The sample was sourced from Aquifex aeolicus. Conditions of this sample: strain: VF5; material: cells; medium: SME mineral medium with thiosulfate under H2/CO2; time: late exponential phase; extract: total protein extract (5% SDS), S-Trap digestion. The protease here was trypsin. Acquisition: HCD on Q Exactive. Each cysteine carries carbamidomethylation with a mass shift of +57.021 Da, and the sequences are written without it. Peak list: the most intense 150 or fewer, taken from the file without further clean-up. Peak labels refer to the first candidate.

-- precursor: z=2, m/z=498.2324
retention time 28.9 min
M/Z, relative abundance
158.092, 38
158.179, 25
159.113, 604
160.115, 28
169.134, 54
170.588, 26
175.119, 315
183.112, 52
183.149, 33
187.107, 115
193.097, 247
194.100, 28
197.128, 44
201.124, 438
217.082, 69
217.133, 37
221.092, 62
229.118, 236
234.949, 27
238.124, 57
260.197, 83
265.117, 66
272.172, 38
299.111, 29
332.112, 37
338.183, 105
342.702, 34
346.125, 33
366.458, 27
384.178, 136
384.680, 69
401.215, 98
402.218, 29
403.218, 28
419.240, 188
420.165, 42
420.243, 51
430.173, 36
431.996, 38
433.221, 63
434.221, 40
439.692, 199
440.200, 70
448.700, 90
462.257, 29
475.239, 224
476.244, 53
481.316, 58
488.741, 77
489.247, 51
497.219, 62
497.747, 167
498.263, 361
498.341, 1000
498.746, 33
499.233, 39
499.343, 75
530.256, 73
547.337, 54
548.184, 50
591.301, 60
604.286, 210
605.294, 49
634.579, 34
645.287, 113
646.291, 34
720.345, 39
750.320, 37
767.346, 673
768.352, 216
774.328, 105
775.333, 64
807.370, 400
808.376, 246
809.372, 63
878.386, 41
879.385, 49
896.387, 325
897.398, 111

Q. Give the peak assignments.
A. 175.12 y1 +R, 338.18 y2 +Y, 475.24 y3 +H, 604.29 y4 +E, 767.35 y5 +Y, 384.18 y5++, 896.39 y6 +E, 448.70 y6++, 229.12 b2 +VE, 158.09 y1-NH3, 750.32 y5-NH3, 878.39 y6-H2O, 439.69 y6-H2O++, 201.12 a2, 430.17 internal YEH, 384.68 y5++ isotope, 476.24 y3 isotope, 605.29 y4 isotope, 768.35 y5 isotope, 897.40 y6 isotope

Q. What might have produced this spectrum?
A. VEYEHYR, probability 0.99

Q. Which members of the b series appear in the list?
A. b2.

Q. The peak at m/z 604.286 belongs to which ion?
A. The peak at m/z 604.286 is the ion y4, which here means the last 4 residues (EHYR), charge 1+.